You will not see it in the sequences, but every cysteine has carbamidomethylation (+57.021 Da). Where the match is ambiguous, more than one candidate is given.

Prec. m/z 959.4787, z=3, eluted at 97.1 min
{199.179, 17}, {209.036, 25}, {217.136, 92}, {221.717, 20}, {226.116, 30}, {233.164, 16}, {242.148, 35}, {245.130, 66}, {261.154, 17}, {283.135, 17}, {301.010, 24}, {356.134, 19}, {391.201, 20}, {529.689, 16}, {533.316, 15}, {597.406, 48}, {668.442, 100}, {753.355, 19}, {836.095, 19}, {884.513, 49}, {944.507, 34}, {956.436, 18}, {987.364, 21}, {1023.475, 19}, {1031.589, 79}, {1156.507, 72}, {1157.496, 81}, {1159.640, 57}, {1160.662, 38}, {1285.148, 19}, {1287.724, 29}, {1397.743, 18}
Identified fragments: y5 at 597.41, y6 +A at 668.44, y8 +TD at 884.51, y9 +F at 1031.59, y10 +Q at 1159.64, y11 +K at 1287.72, b2 +IM at 245.13, a2 at 217.14
Peptide call: IMVDENM[Oxidation]HDIDFLKQFTDAPILVR
P(correct): 0.90
Theoretical neutral mass: 2875.4248 Da
Mass error: -3.7 ppm
Cleavages seen: 7 of 23
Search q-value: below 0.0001
From protein: Putative Nitrite oxidoreductase, alpha subunit (NITMOv2_4538, A0A0K2GJY5)

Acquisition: Source species: Nitrospira moscoviensis. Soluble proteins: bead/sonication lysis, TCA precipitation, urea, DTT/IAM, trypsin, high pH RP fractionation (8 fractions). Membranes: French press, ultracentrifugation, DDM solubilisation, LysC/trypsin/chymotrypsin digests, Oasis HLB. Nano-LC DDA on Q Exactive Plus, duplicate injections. Experimental condition: run type: fraction series; strain: M-1; genome: NZ_CP011801.1; material: cells; medium: NOB mineral salts medium with nitrite; setting: membrane bioreactor, steady state; extract: soluble protein fraction, high pH reversed-phase fractionated; fraction: high pH fraction 8. Digestion enzyme: trypsin.